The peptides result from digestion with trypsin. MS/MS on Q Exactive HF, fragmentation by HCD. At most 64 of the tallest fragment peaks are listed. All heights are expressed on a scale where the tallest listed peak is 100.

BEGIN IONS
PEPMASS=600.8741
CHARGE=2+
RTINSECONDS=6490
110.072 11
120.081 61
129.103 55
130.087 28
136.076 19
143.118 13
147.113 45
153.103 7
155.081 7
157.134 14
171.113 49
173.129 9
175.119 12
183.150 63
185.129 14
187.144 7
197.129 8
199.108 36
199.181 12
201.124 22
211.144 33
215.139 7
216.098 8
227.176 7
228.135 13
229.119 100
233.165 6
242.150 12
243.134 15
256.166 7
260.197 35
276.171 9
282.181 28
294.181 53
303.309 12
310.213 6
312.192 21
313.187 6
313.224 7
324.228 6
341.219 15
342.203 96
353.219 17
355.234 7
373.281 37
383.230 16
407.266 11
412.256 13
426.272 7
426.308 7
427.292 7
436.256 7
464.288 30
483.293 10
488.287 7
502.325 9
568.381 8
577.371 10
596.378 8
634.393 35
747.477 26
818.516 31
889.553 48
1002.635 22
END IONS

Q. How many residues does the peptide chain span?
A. 12 residues.

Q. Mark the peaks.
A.
147.113 y1
294.181 y2
407.266 y3
464.288 y4
577.371 y5
634.393 y6
747.477 y7
818.516 y8
889.553 y9
1002.635 y10
199.108 b2
312.192 b3
383.230 b4
129.103 y1-H2O
130.087 y1-NH3
276.171 y2-H2O
436.256 b5-H2O
171.113 a2
355.234 a4
228.135 int. GLG
242.150 int. ALG
256.166 int. LAA
282.181 int. PLA
313.187 int. AALG
341.219 int. LGLG
353.219 int. PLAA
120.081 F immonium

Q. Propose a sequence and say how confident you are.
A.
1) TPLAALGLGLFK (99%)

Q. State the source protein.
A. Monocarboxylate transporter 11 (Slc16a11, Q5NC32), residues 205 to 216.

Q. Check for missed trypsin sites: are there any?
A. None present.